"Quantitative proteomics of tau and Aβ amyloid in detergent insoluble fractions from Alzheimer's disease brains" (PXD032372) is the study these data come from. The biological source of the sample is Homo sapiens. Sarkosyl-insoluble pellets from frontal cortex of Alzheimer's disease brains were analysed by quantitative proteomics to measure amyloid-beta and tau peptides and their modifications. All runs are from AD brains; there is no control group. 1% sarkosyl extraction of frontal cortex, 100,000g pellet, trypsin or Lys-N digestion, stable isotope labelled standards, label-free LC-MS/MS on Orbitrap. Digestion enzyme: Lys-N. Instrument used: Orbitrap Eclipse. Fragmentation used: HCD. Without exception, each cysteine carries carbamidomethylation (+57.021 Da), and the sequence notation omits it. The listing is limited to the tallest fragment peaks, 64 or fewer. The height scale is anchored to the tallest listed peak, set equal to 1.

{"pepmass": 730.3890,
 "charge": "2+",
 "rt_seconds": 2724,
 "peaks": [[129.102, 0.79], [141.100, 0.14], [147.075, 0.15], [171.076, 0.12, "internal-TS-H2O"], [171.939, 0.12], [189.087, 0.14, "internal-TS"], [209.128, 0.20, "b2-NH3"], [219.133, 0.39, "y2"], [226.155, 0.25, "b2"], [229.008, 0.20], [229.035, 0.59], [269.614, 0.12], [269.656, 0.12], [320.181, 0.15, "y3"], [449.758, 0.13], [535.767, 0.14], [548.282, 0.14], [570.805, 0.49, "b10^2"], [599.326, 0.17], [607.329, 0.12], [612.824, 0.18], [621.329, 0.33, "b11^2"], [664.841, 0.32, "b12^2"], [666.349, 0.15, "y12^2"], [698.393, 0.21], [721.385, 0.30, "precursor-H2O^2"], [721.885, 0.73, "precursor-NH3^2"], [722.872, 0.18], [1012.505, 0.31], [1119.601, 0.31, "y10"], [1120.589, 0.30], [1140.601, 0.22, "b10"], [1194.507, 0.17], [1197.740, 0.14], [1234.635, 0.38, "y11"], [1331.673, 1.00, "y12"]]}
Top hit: KPDSVRSQLETSL (confident, 99%)
Elemental formula: C61H106N18O23 | Theoretical neutral mass: 1458.7678 Da | Precursor mass error: -3.0 ppm | Bonds covered: 6 of 12 | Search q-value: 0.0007 | Measured neutral mass: 1458.763 Da